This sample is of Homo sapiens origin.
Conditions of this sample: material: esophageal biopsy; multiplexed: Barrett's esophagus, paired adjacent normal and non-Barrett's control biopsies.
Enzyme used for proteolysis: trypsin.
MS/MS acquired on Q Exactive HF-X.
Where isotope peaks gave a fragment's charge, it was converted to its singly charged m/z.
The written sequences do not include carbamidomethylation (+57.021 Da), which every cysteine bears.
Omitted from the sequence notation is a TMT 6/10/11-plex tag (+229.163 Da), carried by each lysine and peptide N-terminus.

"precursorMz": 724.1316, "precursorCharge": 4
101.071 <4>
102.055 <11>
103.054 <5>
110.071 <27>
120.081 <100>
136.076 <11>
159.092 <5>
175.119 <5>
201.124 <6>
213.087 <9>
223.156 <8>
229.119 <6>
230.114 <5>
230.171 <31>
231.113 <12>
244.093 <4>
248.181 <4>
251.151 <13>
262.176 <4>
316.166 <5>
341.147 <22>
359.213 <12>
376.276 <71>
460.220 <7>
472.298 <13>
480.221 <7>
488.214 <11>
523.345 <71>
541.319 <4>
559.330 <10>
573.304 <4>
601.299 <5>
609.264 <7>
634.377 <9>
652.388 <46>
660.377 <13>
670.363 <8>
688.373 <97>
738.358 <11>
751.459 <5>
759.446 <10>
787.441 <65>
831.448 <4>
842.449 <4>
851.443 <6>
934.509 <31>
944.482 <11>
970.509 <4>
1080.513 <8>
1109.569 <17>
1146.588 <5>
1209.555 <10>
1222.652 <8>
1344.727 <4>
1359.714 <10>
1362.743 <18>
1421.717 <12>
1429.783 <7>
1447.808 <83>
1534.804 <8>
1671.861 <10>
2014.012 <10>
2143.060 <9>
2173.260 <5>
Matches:
  EISEVFPDQFIHLGGDEVEFK (confident)
Elemental formula: C128[13C]8H203N27[15N]2O40; Calculated monoisotopic mass: 2892.4951 Da; Mass error: +0.8 ppm; Intensity explained: 77%; Bond coverage: 16 of 20; Measured neutral mass: 2892.497 Da; Residues whose order the peaks leave open: P7-D8, Q9-F10, G14-D16
Peak identities: 101.071 (imm Q) | 102.055 (imm E) | 110.071 (imm H) | 120.081 (imm F) | 201.124 (IS internal) | 213.087 (PD internal) | 223.156 (IH-CO internal) | 229.119 (EV internal) | 230.171 (whole tag) | 244.093 (DQ internal) | 251.151 (IH internal) | 262.176 (y(2)^2+) | 341.147 (PDQ internal) | 359.213 (b(1)) | 376.276 (y(1)) | 472.298 (b(2)) | 488.214 (FPDQ internal) | 523.345 (y(2)) | 541.319 (b(3)-H2O) | 559.330 (b(3)) | 601.299 (PDQFI internal) | 634.377 (y(3)-H2O) | 652.388 (y(3)) | 660.377 (a(4)) | 670.363 (b(4)-H2O) | 688.373 (b(4)) | 738.358 (PDQFIH internal) | 751.459 (y(4)) | 759.446 (a(5)) | 787.441 (b(5)) | 934.509 (b(6)) | 1109.569 (y(8)) | 1146.588 (b(8)) | 1222.652 (y(9)) | 1359.714 (y(10)) | 1421.717 (b(10)) | 1534.804 (b(11)) | 1671.861 (b(12)) | 2014.012 (b(16)) | 2143.060 (b(17))